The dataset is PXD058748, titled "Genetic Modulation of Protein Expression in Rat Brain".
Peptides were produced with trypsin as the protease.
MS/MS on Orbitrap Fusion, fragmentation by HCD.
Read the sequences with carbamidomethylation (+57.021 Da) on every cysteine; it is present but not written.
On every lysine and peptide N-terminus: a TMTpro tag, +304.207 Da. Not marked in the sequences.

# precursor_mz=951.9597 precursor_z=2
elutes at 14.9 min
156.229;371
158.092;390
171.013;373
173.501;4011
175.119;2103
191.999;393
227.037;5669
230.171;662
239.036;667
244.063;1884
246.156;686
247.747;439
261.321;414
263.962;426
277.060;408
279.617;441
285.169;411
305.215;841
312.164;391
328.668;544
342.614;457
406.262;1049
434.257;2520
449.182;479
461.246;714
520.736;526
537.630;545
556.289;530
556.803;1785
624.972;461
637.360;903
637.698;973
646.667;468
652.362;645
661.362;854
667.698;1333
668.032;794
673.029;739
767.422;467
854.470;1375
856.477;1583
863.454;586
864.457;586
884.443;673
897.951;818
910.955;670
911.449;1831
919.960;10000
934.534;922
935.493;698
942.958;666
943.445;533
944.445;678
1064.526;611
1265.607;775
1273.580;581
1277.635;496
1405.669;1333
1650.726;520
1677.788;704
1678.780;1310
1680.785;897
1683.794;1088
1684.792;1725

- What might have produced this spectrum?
  EGM[Oxidation]SNNSTTSISQAR 0.99

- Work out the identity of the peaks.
  158.09,y1-NH3+
175.12,y1+
246.16,y2+
305.22,tag ion
406.26,a1+
434.26,b1+
461.25,y4+
661.36,y6+
863.45,y8+
864.46,y8+ M+1
919.96,p-CH4SO++
942.96,p-H2O++
943.45,p-NH3++
1064.53,y10+
1265.61,y12+
1405.67,y14-CH4SO+

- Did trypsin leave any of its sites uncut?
  Missed sites: 0.